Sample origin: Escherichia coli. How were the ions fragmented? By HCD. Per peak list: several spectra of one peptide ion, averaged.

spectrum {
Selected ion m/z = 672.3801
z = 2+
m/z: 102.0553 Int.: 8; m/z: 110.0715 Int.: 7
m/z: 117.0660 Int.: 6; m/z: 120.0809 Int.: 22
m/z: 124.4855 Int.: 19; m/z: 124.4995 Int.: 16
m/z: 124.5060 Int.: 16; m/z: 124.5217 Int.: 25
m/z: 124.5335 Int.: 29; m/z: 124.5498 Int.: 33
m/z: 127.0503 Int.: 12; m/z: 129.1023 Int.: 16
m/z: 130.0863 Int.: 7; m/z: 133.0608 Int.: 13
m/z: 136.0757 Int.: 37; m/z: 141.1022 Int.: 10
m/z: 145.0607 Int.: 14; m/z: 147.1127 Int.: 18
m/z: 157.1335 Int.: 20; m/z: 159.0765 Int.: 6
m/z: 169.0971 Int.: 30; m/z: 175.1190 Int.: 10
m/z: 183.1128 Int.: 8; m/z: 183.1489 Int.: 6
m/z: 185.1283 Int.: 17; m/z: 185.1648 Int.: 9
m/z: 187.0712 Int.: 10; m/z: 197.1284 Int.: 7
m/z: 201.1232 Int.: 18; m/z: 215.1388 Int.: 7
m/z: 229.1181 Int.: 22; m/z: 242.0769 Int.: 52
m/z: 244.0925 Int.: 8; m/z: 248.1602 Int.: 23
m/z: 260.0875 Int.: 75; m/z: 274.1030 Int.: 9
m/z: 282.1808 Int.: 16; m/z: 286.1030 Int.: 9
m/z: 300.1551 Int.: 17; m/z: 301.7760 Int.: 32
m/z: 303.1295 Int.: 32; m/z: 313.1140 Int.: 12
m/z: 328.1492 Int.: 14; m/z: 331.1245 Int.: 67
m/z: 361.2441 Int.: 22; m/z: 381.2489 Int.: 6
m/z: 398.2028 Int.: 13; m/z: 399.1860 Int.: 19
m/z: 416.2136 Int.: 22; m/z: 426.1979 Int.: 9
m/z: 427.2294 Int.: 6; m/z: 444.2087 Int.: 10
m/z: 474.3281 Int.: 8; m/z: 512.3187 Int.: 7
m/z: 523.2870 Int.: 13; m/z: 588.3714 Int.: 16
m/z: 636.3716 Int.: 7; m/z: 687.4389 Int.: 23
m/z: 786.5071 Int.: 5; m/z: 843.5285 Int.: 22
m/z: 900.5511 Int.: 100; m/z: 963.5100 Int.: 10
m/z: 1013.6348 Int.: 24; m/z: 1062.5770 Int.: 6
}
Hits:
#1 GSDALGGVVNIITK, confident, 99%
Mods: none | Monoisotopic mass: 1342.7456 Da | Matched intensity: 58% | Protein match: Colicin I receptor (cirA, P17315) | Organism: Escherichia coli | Order taken from the database: G1-S2
Annotated peaks: 147.1127 = y1+ | 248.1602 = y2+ | 361.2441 = y3+ | 474.3281 = y4+ | 588.3714 = y5+ | 687.4389 = y6+ | 786.5071 = y7+ | 843.5285 = y8+ | 900.5511 = y9+ | 1013.6348 = y10+ | 145.0607 = b2+ | 260.0875 = b3+ | 331.1245 = b4+ | 444.2087 = b5+ | 129.1023 = y1-H2O+ | 130.0863 = y1-NH3+ | 127.0503 = b2-H2O+ | 242.0769 = b3-H2O+ | 313.1140 = b4-H2O+ | 426.1979 = b5-H2O+ | 117.0660 = a2+ | 303.1295 = a4+ | 416.2136 = a5+ | 157.1335 = internal-AL-CO | 159.0765 = internal-DA-CO | 185.1283 = internal-AL | 187.0712 = internal-DA | 197.1284 = internal-IT-H2O | 215.1388 = internal-IT | 274.1030 = internal-SDA | 300.1551 = internal-DAL